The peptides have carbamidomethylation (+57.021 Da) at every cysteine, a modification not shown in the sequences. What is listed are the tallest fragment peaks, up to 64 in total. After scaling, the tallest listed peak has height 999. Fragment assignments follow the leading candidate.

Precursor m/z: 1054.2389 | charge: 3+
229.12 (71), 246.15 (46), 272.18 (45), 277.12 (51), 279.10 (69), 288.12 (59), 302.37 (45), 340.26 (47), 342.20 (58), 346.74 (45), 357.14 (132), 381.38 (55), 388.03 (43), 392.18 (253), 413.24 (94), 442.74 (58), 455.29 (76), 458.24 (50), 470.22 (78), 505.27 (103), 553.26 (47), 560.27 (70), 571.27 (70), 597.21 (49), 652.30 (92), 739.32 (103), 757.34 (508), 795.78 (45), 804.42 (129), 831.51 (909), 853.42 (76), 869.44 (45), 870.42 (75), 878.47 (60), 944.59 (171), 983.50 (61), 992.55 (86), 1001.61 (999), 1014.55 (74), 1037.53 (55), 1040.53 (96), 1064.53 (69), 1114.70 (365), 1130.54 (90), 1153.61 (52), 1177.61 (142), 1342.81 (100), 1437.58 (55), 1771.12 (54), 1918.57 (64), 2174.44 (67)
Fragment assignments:
int DL	229.12
b2	279.10
int TAD	288.12
int LLL	340.26
int DLL	342.20
int PGSD	357.14
b3	392.18
int LLAD	413.24
int DLLL	455.29
int PGSDL	470.22
b4	505.27
int PGSDLT	571.27
b7	804.42
y7	831.51
y8	944.59
y19²⁺	992.55
y9	1001.61
b9	1014.55
y10	1114.70
b10	1177.61
y12	1342.81
Top candidate: YDLLLADPLYPGSDLTADILGIPLVFSLR
P(correct): 90%
Molecular formula: C149H234N32O43; Monoisotopic mass: 3159.7108 Da; Precursor mass error: -5.0 ppm; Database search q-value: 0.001; Protein match: UDP-glucuronosyltransferase (A0A8C4DEZ0); Protein's organism: Dicentrarchus labrax; Observed mass: 3159.695 Da

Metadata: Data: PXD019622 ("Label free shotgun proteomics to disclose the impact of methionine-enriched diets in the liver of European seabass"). Sample organism: Dicentrarchus labrax. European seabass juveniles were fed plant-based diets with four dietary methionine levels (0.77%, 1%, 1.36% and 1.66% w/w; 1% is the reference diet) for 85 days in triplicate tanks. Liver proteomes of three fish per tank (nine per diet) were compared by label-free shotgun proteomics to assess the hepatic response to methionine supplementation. Sample conditions: material: liver; time: 85 days of feeding. Proteins were subjected to digestion with trypsin. Spectrometer: Q Exactive.